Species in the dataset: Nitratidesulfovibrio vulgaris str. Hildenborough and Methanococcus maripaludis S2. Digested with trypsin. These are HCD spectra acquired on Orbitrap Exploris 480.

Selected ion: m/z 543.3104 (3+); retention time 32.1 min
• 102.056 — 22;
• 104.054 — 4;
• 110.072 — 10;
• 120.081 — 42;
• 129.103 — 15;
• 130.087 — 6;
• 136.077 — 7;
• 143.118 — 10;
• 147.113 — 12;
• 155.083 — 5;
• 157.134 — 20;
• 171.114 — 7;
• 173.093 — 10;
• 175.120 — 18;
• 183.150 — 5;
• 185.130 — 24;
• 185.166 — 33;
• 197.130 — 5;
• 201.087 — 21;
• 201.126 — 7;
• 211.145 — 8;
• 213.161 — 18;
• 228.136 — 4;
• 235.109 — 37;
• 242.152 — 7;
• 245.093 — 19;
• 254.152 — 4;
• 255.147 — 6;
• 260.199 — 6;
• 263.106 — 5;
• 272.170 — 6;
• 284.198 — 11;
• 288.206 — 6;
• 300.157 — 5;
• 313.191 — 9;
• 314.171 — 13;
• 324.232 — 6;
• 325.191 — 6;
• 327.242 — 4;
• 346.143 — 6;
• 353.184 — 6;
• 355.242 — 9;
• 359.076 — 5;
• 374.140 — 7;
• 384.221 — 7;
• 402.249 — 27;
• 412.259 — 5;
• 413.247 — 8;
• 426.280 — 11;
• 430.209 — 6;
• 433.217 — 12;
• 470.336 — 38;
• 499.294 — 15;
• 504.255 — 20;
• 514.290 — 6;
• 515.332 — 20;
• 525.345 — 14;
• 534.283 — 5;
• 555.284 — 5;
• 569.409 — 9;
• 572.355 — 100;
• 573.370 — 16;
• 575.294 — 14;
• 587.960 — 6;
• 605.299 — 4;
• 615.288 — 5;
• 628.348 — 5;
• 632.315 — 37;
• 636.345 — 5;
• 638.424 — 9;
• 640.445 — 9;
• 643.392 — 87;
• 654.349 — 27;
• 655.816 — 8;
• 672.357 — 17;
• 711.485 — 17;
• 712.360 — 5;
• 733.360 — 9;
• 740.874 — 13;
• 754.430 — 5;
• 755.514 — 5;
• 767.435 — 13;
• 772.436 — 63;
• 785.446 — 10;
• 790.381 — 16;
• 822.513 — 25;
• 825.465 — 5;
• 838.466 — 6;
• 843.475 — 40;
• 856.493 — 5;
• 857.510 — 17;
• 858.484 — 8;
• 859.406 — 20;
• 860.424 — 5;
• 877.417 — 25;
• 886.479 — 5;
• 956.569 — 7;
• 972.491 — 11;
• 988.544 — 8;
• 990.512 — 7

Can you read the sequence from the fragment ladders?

The precursor at m/z 543.3104, charge 3+, has a neutral mass of 1626.909 Da.

Reading the y ions from the C-terminus, with water plus a proton (19.018) as the start:
y1 175.120: +156.102 = R
y2 288.206: +113.086 = L/I
y3 402.249: +114.043 = N
y4 515.332: +113.083 = L/I
y5 572.355: +57.023 = G
y6 643.392: +71.037 = A
y7 772.436: +129.044 = E
y8 843.475: +71.039 = A
y9 956.569: +113.094 = L/I
Subtract the last y ion from the whole peptide (MH+): 671.35 = an open gap

The b series is read from the N-terminus and starts from a proton (1.007):
b2 185.130: +184.123 = a mass that would fit A + L/I
b3 314.171: +129.041 = E
b4 413.247: +99.076 = V
b5 514.290: +101.043 = T
b7 672.357: +158.067 = a mass that would fit A + S, or G + T
b8 785.446: +113.089 = L/I
b9 856.493: +71.047 = A

Result: <gap 184.123>EVT<gap 158.067>LAEAGLNLR, incomplete where a mass is shown. Each L may be isoleucine.

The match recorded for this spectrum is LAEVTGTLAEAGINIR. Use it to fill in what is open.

184.123 = LA (calculated 184.121)
158.067 = GT (calculated 158.069)
Total: 1626.894 Da calculated, 1626.909 Da from the precursor.

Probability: 0.99
Identified fragments: imm E (102.056); a2 (157.134); y1 (175.120); b2 (185.130); int. AGI (242.152); y2 (288.206); int. AEV (300.157); b3 (314.171); y3 (402.249); b4 (413.247); b5 (514.290); y4 (515.332); y5 (572.355); y6 (643.392); b7-H2O (654.349); b7 (672.357); y7-H2O (754.430); b8-H2O (767.435); y7 (772.436); b8 (785.446); y8-H2O (825.465); b9-H2O (838.466); y8 (843.475); b9 (856.493); y9 (956.569)
Looks chimeric with: IVAAIGLLSGTGAANSGR (3+, m/z 543.31): b2 (213.161); b3 (284.198); y4 (433.217); y5 (504.255); b6 (525.345); y6 (575.294); y7 (632.315); b7 (638.424); y8 (733.360); y9 (790.381); y10 (877.417)